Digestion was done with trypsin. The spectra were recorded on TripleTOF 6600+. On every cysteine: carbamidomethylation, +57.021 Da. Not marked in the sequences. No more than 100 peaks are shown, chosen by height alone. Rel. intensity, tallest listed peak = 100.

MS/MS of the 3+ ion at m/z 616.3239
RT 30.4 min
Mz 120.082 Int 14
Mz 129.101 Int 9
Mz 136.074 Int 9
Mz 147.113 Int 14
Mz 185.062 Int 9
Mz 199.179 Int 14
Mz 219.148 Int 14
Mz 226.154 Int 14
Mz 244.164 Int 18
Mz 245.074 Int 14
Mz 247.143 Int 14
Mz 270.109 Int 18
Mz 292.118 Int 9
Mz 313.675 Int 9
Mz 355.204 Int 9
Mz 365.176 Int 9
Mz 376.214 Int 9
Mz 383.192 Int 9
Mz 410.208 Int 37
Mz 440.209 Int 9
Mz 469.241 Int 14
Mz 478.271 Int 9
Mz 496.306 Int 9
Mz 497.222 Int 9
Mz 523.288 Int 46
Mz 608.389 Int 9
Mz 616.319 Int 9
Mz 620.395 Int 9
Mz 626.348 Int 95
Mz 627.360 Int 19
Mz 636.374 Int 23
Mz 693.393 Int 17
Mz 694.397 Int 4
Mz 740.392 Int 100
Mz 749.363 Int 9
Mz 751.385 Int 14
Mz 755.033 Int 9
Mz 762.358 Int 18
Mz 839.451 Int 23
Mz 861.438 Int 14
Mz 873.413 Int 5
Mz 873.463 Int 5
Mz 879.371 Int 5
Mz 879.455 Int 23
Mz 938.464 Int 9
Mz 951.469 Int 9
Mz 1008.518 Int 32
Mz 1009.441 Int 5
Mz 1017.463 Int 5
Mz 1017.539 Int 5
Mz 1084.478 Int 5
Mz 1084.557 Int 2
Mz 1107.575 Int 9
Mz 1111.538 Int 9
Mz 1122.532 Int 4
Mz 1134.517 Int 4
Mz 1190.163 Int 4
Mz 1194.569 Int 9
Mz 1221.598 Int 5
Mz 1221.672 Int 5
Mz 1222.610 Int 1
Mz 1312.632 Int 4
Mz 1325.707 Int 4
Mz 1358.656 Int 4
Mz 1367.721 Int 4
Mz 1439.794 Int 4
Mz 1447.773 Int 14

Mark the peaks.
147.113 y1, 244.164 y2, 626.348 y6, 313.675 y6(2+), 740.392 y7, 839.451 y8, 247.143 b2, 410.208 b3, 523.288 b4, 636.374 b5, 693.393 b6, 879.455 b8, 1107.575 b10, 1221.598 b11, 129.101 y1-H2O, 226.154 y2-H2O, 951.469 y9-NH3, 1194.569 y12-NH3, 861.438 b8-H2O, 1358.656 b13-NH3, 219.148 a2, 616.319 prec(3+), 245.074 int(DE), 270.109 int(PGD), 383.192 int(PGDI), 440.209 int(EVNP), 120.082 F immonium, 136.074 Y immonium, 694.397 b6 13C, 1222.610 b11 13C

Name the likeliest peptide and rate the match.
FVYLLGADEVNPGDIPK
Match probability: 0.99

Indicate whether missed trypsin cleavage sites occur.
There are none.

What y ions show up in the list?
y1, y2, y6, y7 and y8.

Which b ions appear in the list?
b2, b3, b4, b5, b6, b8, b10 and b11.